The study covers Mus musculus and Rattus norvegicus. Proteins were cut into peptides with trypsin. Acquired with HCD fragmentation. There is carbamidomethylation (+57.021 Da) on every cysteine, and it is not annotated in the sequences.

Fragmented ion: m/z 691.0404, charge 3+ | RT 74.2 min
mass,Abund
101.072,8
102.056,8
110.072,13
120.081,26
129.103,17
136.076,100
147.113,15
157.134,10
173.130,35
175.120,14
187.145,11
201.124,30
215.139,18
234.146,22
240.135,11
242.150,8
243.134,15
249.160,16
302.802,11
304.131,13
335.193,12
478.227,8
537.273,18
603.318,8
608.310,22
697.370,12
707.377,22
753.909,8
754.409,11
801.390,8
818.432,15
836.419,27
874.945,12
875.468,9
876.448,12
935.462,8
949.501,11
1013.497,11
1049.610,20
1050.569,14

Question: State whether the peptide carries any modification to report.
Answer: Negative.

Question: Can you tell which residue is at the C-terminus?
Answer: It is lysine (K).

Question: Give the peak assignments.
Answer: Y immonium = 136.076, a2 = 173.130, b2 = 201.124, y8 = 836.419, y2 = 234.146, y6 = 608.310, y7 = 707.377, int LT = 215.139, y5 = 537.273, y1-H2O = 129.103, y1 = 147.113, int IE = 243.134, y3 = 335.193, int LT-CO = 187.145, y9 = 949.501, b3-H2O = 240.135, E immonium = 102.056, int VAA = 242.150

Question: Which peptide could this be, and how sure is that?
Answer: VTGLTALTTYTIEVAAMTSK
Estimated probability: 0.99

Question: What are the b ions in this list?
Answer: b2.

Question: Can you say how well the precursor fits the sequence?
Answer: Error +3.6 ppm vs. calculated m/z 691.0379.

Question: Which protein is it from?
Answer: Protein sidekick-2 (Sdk2, Q6V4S5, Mus musculus), residues 959 to 978 (shared; other genes: 1).